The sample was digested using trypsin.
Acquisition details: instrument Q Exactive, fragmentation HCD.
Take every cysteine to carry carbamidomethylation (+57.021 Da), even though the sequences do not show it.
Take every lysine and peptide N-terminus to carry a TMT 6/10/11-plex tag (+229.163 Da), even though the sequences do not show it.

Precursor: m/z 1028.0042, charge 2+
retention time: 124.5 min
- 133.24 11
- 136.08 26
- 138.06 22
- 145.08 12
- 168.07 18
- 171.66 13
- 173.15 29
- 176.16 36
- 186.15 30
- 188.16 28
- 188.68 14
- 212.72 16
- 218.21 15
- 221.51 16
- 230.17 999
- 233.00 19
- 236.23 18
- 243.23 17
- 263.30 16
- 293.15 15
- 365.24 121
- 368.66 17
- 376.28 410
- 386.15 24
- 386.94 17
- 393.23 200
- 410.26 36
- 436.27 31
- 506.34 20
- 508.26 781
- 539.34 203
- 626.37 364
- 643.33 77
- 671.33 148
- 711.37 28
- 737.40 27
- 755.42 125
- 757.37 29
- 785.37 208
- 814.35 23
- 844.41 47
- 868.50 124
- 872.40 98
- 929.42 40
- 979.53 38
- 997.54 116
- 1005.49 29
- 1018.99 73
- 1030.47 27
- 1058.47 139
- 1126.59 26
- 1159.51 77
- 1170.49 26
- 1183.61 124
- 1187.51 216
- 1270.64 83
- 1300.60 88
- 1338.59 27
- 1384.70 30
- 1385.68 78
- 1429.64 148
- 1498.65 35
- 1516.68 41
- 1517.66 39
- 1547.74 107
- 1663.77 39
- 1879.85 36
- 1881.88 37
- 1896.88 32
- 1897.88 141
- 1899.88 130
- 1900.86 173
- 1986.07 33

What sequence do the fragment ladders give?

Precursor record: m/z 1028.0042 | charge 2+ | neutral mass 2053.994 Da.

The y ladder begins at 19.018 (water plus a proton) and is read from the C-terminus:
y1 376.28: +357.26 = K(+229.16)
y2 539.34: +163.06 = Y
y3 626.37: +87.03 = S
y4 755.42: +129.05 = E
y5 868.50: +113.08 = L/I
y6 997.54: +129.04 = E
y7 1126.59: +129.05 = E
y8 1183.61: +57.02 = G
y9 1270.64: +87.03 = S
y11 1547.74: +277.10 = maybe N + Y; order not shown
Subtract the last y ion from the whole peptide (MH+): 507.26 = maybe D + Y, or F + M, after taking off the terminal +229.16; order not shown

b ions in order from the N-terminus, measured from a proton (1.007):
b1 393.23: +392.22 = Y with the terminal +229.16
b2 508.26: +115.03 = D
b3 671.33: +163.07 = Y
b4 785.37: +114.04 = N
b5 872.40: +87.03 = S
b6 929.42: +57.02 = G
b7 1058.47: +129.05 = E
b8 1187.51: +129.04 = E
b9 1300.60: +113.09 = L/I
b10 1429.64: +129.04 = E
b11 1516.68: +87.04 = S
Whole peptide (MH+, less water) minus the last b ion: 520.31 = maybe K(+229.16) + Y; order not shown

Matched peptide: YDYNSGEELESYK. Calculated mass: 2053.989 Da. Telling L from I takes more than these masses.

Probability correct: 99%
Identified fragments: {"136.08": "imm Y", "230.17": "whole tag", "365.24": "a1", "376.28": "y1", "393.23": "b1", "508.26": "b2", "539.34": "y2", "626.37": "y3", "643.33": "a3", "671.33": "b3", "737.40": "y4-H2O", "755.42": "y4", "757.37": "a4", "785.37": "b4", "844.41": "a5", "868.50": "y5", "872.40": "b5", "929.42": "b6", "979.53": "y6-H2O", "997.54": "y6", "1018.99": "parent-H2O²⁺", "1030.47": "a7", "1058.47": "b7", "1126.59": "y7", "1159.51": "a8", "1170.49": "b8-NH3", "1183.61": "y8", "1187.51": "b8", "1270.64": "y9", "1300.60": "b9", "1429.64": "b10", "1498.65": "b11-H2O", "1516.68": "b11", "1547.74": "y11"}